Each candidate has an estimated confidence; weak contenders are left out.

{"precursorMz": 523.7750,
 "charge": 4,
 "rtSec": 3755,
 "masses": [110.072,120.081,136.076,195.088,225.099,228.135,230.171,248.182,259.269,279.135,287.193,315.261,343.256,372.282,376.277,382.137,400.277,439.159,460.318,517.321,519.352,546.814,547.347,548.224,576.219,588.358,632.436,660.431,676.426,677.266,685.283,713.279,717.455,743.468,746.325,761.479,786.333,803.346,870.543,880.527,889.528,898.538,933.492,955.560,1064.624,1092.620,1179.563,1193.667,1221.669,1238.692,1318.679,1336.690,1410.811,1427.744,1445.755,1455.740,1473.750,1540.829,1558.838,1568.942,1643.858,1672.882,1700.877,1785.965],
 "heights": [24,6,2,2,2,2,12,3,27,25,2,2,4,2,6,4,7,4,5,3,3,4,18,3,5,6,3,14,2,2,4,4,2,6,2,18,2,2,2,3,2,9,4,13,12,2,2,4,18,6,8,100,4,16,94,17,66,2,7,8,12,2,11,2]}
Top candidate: (tmt)-GLFITHGHEDHIGGIPY [99%]
Mods: a TMT 6/10/11-plex tag on the N-terminus | Calculated monoisotopic mass: 2091.0741 Da | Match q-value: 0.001 | Protein: Ribonuclease J1 (rnjA, Q45493) | Protein positions: 69-85 | Neutral mass: 2091.071 Da
Fragment ions: Imm-H (110.072), Imm-F (120.081), Imm-Y (136.076), internal HG (195.088), internal IGG (228.135), tag ion (230.171), y2 (279.135), b1 (287.193), a2 (372.282), internal HED (382.137), b2 (400.277), internal GHED (439.159), a3 (519.352), b8++ (546.814), b3 (547.347), a4 (632.436), b4 (660.431), b5-H2O (743.468), b5 (761.479), a6 (870.543), b6-H2O (880.527), b6 (898.538), b7 (955.560), a8 (1064.624), b8 (1092.620), a9 (1193.667), b9 (1221.669), b10-H2O (1318.679), b10 (1336.690), a11 (1445.755), b11-H2O (1455.740), b11 (1473.750), b13 (1643.858), a14 (1672.882), b14 (1700.877)

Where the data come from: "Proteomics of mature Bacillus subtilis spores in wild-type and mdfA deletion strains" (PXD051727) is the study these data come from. The sample comes from Bacillus subtilis PY79. Sample details: strain: PY79; material: mature spores; extract: high pH reversed-phase peptide fraction; fraction: 4. Enzyme: trypsin. Instrument used: Orbitrap Fusion.